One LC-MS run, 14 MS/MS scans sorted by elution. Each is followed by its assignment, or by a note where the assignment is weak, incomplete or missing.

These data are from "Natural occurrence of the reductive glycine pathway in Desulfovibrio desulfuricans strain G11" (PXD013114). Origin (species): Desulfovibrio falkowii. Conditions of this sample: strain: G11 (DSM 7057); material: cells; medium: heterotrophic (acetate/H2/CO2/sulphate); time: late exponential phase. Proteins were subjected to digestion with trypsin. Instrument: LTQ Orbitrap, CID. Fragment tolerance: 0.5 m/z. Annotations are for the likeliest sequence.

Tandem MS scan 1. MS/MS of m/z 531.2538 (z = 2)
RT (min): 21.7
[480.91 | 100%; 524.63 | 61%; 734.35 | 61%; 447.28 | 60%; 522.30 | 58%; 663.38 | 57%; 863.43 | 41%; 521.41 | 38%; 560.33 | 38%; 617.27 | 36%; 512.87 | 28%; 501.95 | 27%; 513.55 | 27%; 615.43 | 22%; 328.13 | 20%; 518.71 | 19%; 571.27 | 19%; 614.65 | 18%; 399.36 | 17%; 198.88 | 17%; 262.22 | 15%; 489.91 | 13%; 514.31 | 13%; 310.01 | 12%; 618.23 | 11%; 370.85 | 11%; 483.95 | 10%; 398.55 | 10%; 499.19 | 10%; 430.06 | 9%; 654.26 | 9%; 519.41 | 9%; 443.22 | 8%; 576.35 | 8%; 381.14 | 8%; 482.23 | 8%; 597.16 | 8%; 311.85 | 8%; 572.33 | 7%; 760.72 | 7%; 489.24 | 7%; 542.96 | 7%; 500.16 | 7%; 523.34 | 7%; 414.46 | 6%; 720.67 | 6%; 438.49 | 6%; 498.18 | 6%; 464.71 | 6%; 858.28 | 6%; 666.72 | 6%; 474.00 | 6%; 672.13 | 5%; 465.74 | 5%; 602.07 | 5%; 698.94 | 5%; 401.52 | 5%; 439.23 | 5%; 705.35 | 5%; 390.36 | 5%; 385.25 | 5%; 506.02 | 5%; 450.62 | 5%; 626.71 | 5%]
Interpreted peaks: 262.22: y2, 328.13: b3, 381.14: b4-H2O, 390.36: y3, 447.28: y4, 480.91: y9^2, 522.30: p-H2O^2, 560.33: y5, 615.43: b6, 654.26: b7-H2O, 663.38: y6, 734.35: y7, 863.43: y8
Proposed peptide: TPEACLGQSR (very strong)
Precursor mass error: -3.9 ppm | Measured neutral mass: 1060.493 Da

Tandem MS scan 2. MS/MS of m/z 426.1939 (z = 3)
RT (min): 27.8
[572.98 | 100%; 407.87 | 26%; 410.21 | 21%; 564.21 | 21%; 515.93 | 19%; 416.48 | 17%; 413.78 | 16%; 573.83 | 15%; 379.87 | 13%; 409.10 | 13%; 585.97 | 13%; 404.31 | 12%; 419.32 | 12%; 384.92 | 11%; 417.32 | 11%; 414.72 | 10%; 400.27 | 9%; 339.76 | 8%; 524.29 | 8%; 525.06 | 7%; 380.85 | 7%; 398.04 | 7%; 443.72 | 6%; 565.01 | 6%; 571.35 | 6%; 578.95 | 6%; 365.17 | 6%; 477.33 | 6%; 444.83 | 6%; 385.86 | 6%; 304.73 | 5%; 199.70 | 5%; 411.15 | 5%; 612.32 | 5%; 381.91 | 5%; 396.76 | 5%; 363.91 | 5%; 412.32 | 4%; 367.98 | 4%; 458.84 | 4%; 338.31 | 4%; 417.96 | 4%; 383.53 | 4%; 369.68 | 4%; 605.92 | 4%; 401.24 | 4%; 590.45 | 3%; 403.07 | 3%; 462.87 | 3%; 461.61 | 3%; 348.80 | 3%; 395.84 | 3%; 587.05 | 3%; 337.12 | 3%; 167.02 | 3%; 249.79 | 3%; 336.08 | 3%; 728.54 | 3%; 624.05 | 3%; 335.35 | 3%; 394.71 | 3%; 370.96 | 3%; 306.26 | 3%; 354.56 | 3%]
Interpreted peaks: 515.93: y8^2, 571.35: y4, 572.98: y9^2
Proposed peptide: MNKDSEYNFK as its M+1 isotope (strong)
From protein: Uncharacterized protein (Defa_18880, A0ABQ0E9G7) | Residues: 69-78 | Measured neutral mass: 1275.560 Da (M+1 peak)

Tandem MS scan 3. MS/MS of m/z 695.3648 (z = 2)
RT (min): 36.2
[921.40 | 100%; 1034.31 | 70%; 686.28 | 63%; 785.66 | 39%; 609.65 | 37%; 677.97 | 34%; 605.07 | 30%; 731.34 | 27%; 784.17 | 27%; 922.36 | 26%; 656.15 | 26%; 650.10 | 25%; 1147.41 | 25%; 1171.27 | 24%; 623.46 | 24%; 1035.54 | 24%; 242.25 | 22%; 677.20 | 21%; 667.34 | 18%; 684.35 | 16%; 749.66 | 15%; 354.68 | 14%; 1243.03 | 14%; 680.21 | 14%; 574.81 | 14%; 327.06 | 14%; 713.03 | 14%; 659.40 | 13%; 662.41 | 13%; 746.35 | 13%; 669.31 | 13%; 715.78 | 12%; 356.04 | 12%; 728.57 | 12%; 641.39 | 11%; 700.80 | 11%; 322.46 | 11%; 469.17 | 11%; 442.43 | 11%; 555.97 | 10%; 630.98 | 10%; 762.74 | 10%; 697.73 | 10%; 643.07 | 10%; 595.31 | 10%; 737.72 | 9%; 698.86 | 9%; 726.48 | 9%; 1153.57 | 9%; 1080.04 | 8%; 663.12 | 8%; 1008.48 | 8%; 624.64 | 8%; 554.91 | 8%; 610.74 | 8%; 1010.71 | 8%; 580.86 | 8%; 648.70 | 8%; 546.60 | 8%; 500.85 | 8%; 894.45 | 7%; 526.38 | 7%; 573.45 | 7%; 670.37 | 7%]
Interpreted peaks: 242.25: b3, 327.06: a4, 554.91: y5, 605.07: b6, 609.65: y11^2, 659.40: y12^2, 669.31: y6, 670.37: y6+i, 784.17: y7, 921.40: y8 or b9, 1008.48: b10, 1034.31: y9, 1147.41: y10, 1153.57: b11-H2O, 1171.27: b11
Proposed peptide: AVAILHDNSSYAK as its M+1 isotope (very strong)
From protein: Branched-chain amino acid ABC transporter substrate-binding protein (Defa_22120, A0ABQ0EA89) | Residues: 162-174 | Measured neutral mass: 1388.715 Da (M+1 peak)

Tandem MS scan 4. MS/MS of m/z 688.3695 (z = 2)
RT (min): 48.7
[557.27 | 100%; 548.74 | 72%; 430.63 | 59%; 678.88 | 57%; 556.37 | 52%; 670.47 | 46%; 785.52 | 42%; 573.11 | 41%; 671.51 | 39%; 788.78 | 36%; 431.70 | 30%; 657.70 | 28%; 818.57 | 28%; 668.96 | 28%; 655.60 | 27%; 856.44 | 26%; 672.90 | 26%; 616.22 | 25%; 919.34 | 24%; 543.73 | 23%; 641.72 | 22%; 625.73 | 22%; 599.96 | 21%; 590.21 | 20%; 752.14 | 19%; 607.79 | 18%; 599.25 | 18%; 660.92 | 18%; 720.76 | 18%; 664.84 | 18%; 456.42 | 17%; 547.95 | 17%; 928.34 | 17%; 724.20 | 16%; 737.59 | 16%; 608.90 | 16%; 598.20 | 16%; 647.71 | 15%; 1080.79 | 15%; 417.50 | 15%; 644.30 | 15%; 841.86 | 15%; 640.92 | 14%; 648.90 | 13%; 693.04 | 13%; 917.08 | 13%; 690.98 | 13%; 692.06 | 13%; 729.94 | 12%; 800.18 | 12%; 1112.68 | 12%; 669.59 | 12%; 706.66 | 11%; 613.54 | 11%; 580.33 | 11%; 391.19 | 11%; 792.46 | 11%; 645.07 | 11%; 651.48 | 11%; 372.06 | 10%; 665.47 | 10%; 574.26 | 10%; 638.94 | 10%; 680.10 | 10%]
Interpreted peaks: 391.19: b3, 557.27: y5, 590.21: b5, 678.88: p-H2O^2, 785.52: y7, 856.44: y8, 919.34: b8, 1112.68: y10
Proposed peptide: YVQQAVETPLAR as its M+1 isotope (very strong)
From protein: Chaperone protein ClpB (clpB, A0ABQ0EA23) | Residues: 830-841 | Measured neutral mass: 1374.724 Da (M+1 peak)

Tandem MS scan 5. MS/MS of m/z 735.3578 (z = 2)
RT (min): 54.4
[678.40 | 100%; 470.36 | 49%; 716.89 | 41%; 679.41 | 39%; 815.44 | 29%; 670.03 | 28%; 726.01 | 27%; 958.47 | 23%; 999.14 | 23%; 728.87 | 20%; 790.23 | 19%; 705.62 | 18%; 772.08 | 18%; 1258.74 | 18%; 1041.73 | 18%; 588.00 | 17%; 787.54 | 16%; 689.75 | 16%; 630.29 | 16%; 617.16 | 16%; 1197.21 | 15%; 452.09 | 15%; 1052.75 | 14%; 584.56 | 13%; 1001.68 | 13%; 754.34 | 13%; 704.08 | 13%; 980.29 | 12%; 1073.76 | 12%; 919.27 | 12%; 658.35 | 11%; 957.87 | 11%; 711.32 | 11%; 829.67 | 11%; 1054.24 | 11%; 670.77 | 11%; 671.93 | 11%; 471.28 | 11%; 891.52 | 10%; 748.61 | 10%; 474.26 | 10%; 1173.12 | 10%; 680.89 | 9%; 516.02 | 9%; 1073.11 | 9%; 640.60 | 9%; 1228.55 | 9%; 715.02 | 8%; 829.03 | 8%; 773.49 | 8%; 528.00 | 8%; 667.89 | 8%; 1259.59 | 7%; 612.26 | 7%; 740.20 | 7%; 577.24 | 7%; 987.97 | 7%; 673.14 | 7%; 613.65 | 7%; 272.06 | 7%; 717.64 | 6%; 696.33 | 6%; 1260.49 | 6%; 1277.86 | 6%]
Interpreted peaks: 272.06: y2, 452.09: y4-H2O, 470.36: y4 or y8-H2O^2, 612.26: a5, 678.40: y11^2, 772.08: y6, 829.03: y7, 999.14: b8, 1054.24: y9-H2O, 1197.21: b10
Proposed peptide: IPWDQGC(+71.04)QPTPR as its M+1 isotope (very strong)
Measured neutral mass: 1468.701 Da (M+1 peak)

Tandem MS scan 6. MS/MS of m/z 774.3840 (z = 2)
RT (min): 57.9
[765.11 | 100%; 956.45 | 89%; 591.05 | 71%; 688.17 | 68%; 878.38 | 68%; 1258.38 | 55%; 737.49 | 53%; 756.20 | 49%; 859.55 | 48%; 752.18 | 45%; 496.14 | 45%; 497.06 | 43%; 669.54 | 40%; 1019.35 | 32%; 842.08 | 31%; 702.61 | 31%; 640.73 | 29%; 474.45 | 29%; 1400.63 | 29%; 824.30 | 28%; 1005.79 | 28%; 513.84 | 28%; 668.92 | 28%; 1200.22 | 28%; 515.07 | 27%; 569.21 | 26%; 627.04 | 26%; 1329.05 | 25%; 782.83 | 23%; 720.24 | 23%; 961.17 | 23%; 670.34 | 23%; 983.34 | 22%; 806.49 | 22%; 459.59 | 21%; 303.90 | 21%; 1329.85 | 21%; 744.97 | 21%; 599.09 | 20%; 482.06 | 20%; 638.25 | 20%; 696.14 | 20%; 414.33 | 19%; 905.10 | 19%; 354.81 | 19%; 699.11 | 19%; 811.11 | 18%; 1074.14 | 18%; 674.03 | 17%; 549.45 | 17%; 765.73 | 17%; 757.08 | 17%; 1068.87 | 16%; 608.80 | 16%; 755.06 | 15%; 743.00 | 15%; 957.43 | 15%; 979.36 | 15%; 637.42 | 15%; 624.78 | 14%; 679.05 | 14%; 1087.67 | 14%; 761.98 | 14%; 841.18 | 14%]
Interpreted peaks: 591.05: b5, 669.54: y7, 688.17: y13^2, 765.11: p-H2O^2, 878.38: b8, 956.45: y10, 957.43: y10+i, 1087.67: y11, 1258.38: b12, 1400.63: b14
Proposed peptide: ATC(+71.04)LMTDAPSPVAAK as its M+1 isotope (very strong)
From protein: Aspartate--tRNA(Asp/Asn) ligase (aspS, A0ABQ0EBP7) | Residues: 590-604 | Measured neutral mass: 1546.753 Da (M+1 peak)

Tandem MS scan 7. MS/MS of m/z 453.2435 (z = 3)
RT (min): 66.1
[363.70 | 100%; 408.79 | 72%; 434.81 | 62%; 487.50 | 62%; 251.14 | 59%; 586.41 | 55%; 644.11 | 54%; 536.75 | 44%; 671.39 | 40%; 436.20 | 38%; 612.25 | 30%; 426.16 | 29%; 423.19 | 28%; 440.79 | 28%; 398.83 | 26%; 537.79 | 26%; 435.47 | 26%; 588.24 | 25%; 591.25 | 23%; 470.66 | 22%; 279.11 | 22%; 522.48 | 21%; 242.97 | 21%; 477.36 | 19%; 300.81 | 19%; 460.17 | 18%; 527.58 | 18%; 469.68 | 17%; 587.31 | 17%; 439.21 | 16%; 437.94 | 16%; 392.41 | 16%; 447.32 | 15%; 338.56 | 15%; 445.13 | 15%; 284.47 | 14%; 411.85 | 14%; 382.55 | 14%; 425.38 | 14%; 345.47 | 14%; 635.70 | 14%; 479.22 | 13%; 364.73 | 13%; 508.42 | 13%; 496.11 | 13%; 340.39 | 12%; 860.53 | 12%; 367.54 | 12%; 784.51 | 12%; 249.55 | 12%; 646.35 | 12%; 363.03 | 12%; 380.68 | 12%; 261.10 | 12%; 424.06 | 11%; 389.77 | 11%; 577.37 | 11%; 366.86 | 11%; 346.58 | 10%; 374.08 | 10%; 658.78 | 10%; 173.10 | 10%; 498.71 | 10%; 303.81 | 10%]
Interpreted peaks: 363.70: b7-H2O^2, 426.16: y3, 487.50: y8^2, 536.75: y9^2, 586.41: y10^2, 591.25: b11^2, 612.25: y5, 860.53: y7
Proposed peptide: SPVVLTFDAHNR as its M+2 isotope (very strong)
From protein: Aspartate 1-decarboxylase (panD, A0ABQ0E8E4) | Residues: 102-113 | Measured neutral mass: 1356.709 Da (M+2 peak)

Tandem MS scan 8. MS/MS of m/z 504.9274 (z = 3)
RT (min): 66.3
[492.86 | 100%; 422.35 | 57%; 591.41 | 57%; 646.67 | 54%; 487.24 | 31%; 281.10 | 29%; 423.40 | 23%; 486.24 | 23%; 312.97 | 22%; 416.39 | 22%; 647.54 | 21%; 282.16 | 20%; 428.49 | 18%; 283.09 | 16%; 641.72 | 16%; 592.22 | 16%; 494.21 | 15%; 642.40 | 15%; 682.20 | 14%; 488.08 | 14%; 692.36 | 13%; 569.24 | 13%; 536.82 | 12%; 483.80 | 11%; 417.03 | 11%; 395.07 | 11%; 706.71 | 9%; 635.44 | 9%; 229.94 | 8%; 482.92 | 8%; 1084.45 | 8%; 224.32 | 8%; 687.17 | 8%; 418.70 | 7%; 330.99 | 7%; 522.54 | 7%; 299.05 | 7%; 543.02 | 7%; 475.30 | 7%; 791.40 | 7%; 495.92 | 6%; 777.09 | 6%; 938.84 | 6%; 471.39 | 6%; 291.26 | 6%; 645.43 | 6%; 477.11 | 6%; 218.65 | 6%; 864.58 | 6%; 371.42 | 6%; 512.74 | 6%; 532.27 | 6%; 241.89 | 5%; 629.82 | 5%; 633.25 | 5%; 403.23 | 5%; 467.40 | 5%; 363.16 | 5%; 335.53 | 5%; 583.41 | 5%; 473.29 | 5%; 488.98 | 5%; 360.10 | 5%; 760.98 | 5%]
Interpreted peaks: 229.94: b2, 312.97: b3-H2O, 330.99: b3, 371.42: y7^2, 422.35: y12-H2O^3, 492.86: y9^2, 543.02: y10^2, 583.41: y5, 591.41: y11^2, 641.72: y12^2, 1084.45: y10
Proposed peptide: DNTPVMLTGHITGR as its M+1 isotope (weak)
Measured neutral mass: 1511.760 Da (M+1 peak)

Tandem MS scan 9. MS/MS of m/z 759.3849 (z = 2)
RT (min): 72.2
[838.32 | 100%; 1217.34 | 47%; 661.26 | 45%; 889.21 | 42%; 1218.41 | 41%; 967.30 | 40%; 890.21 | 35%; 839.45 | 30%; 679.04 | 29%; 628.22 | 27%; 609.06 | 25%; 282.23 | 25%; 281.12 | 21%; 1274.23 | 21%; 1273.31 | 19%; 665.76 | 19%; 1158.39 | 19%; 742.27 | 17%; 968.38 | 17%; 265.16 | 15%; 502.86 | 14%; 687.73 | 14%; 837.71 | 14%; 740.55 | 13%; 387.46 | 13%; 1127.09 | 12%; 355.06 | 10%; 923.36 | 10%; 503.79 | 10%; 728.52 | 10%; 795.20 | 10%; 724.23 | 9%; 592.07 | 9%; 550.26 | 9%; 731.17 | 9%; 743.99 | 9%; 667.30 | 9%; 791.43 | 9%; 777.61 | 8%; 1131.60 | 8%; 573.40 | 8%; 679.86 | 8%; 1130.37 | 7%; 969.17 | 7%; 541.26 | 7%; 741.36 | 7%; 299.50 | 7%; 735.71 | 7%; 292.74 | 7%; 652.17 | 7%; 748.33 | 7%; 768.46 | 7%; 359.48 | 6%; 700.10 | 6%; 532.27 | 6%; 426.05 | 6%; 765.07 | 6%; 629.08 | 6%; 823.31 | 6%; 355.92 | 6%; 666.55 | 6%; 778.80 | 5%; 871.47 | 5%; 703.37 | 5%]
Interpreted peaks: 532.27: b5-H2O, 550.26: b5, 609.06: y11^2, 628.22: y6, 629.08: y6+i, 661.26: b6-H2O, 665.76: y12^2, 679.04: b6, 679.86: b6+i, 724.23: y7-NH3, 748.33: a7, 838.32: y8, 839.45: y8+i, 871.47: b8-H2O, 889.21: b8, 967.30: y9, 1158.39: b11, 1217.34: y11, 1218.41: y11+i, 1273.31: b12
Proposed peptide: SVISYEPLPGDDPK as its M+1 isotope (very strong)
From protein: UDP-glucuronate decarboxylase (Defa_17560, A0ABQ0E913) | Residues: 264-277 | Measured neutral mass: 1516.755 Da (M+1 peak)

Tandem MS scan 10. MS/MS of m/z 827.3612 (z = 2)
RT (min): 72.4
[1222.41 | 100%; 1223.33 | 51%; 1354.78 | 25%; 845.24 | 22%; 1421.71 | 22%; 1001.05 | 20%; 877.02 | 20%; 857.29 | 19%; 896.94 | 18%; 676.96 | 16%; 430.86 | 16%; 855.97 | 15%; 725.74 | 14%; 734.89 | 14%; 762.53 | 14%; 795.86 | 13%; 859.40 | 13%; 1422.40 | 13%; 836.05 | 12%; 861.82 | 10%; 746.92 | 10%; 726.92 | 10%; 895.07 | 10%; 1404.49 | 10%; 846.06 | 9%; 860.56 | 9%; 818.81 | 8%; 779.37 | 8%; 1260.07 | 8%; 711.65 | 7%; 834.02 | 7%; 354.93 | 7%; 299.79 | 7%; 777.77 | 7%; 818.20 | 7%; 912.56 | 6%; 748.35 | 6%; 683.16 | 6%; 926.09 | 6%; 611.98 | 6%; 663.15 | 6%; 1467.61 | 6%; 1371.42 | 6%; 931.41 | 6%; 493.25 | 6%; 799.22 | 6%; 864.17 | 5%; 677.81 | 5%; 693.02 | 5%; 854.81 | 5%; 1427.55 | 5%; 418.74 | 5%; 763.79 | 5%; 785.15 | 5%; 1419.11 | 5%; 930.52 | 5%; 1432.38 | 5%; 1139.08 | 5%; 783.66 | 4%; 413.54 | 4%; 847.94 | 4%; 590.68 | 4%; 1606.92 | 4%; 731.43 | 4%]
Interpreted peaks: 299.79: b3, 430.86: b4, 1001.05: b10, 1222.41: y11, 1223.33: y11+i, 1404.49: b13-NH3, 1467.61: y13
Proposed peptide: GQNMPGMDVAQEYGR as its M+1 isotope (very weak)
Measured neutral mass: 1652.708 Da (M+1 peak)

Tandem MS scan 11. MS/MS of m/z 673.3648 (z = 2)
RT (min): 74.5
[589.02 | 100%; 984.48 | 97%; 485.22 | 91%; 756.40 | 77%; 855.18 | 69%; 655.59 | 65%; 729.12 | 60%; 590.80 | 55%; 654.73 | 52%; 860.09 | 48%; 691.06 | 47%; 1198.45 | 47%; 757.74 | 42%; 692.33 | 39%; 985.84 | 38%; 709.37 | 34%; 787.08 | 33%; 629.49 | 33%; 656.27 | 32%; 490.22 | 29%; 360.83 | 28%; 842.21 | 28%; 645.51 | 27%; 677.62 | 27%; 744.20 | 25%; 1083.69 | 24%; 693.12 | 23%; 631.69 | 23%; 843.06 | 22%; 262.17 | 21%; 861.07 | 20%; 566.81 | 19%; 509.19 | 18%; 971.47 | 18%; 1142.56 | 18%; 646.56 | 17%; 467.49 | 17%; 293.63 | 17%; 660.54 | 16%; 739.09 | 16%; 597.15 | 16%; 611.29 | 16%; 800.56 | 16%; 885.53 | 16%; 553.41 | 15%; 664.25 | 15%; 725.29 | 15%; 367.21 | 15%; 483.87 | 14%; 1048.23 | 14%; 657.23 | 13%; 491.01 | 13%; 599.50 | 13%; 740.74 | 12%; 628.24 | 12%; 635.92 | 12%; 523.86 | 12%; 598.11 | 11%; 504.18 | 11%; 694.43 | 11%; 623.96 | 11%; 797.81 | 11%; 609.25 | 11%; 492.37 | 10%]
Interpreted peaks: 262.17: b2, 360.83: b3, 485.22: y5, 490.22: b4, 589.02: b5, 629.49: y12^2, 729.12: b7-H2O, 756.40: y8, 842.21: b8-H2O, 855.18: y9, 860.09: b8, 861.07: b8+i, 984.48: y10, 1083.69: y11, 1198.45: b12
Proposed peptide: SC(+71.04)VEVSALPLGAK as its M+1 isotope (very strong)
From protein: RidA family protein (Defa_12540, A0ABQ0E7Y6) | Residues: 105-117 | Measured neutral mass: 1344.715 Da (M+1 peak)

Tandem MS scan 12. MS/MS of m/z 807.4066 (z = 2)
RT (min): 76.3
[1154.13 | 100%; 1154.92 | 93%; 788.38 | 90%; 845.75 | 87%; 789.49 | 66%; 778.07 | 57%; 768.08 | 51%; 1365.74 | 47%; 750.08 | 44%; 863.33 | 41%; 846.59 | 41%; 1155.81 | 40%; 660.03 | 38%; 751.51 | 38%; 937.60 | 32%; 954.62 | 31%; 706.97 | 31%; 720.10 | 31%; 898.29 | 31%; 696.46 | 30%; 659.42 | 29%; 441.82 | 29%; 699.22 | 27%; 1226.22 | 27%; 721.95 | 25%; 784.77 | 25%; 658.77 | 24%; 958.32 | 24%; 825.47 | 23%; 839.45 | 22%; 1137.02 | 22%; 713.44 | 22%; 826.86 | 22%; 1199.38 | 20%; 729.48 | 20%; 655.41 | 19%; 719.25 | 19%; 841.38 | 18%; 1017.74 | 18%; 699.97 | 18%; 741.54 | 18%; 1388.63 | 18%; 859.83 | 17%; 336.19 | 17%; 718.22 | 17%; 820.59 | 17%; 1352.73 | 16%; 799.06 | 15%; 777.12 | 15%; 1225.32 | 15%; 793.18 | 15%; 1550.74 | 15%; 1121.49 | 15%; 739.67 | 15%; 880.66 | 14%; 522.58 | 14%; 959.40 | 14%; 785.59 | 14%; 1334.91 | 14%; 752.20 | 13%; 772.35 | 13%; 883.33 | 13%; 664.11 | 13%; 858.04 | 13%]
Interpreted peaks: 655.41: b7, 659.42: y5, 788.38: y6, 825.47: b9, 845.75: y7, 846.59: y7+i, 954.62: b10, 958.32: y8, 959.40: y8+i, 1365.74: b13
Proposed peptide: GTNDAPVLGEPQWTK as its M+1 isotope (very strong)
From protein: Cadherin domain-containing protein (Defa_25010, A0ABQ0EBK4) | Residues: 1120-1134 | Measured neutral mass: 1612.799 Da (M+1 peak)

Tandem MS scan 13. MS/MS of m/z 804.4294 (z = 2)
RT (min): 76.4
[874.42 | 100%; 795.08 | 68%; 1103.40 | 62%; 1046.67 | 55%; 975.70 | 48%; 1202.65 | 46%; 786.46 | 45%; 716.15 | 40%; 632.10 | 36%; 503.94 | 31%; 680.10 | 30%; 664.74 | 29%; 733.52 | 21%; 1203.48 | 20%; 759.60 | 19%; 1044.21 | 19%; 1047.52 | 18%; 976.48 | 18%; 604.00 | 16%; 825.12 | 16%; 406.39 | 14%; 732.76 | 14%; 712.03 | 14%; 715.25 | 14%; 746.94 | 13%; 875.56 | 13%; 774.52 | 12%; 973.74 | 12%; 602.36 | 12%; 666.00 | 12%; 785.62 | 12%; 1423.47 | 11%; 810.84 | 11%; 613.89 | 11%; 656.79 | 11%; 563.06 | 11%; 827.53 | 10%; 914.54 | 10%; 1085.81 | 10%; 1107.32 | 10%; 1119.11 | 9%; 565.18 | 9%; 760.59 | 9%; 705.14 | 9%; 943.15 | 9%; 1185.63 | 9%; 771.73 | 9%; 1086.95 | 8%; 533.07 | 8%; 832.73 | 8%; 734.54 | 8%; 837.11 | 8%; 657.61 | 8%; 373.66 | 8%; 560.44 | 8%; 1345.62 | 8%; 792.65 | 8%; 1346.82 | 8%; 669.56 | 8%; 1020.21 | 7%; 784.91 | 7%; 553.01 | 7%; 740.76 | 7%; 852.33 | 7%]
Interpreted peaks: 563.06: y5, 632.10: b6, 666.00: y13^2, 715.25: b7-H2O, 733.52: b7, 734.54: b7+i, 795.08: p-H2O^2, 874.42: y8, 875.56: y8+i, 975.70: y9, 1046.67: y10, 1047.52: y10+i, 1103.40: y11, 1185.63: y12-NH3, 1202.65: y12, 1203.48: y12+i, 1345.62: b13, 1346.82: b13+i
Proposed peptide: LYQVGATPLTVSDSR as its M+1 isotope (very strong)
From protein: Glutamate dehydrogenase (gdhA, A0ABQ0E7J4) | Residues: 248-262 | Measured neutral mass: 1606.844 Da (M+1 peak)

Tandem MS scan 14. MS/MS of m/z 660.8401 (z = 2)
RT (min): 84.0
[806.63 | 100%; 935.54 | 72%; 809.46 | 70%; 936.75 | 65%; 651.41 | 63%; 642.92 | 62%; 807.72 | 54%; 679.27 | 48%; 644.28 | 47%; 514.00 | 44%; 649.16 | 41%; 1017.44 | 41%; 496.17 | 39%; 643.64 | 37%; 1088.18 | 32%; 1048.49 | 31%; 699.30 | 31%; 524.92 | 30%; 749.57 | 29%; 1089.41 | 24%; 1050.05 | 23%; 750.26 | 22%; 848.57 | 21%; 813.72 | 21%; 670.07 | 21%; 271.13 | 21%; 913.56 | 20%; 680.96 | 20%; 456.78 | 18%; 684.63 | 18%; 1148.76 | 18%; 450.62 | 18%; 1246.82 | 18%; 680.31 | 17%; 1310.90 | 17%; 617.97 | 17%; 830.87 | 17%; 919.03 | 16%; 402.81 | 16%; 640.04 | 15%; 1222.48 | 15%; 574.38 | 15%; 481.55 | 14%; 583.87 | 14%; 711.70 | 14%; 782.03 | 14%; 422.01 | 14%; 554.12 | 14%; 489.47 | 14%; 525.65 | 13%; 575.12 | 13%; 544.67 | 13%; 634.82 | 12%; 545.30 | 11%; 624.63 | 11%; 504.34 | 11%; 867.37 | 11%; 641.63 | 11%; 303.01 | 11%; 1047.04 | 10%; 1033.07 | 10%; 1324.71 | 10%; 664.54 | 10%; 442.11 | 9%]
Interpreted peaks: 303.01: y3, 489.47: y4, 496.17: b5-H2O, 514.00: b5, 524.92: y9^2, 574.38: y10^2, 651.41: p-H2O^2, 749.57: y6, 806.63: y7, 807.72: y7+i, 935.54: y8, 1017.44: b9, 1048.49: y9
Proposed peptide: ATVIEGPYWAGR as its M+1 isotope (very strong)
From protein: (Fe-S)-binding protein (Defa_16920, A0ABQ0E916) | Residues: 289-300 | Measured neutral mass: 1319.666 Da (M+1 peak)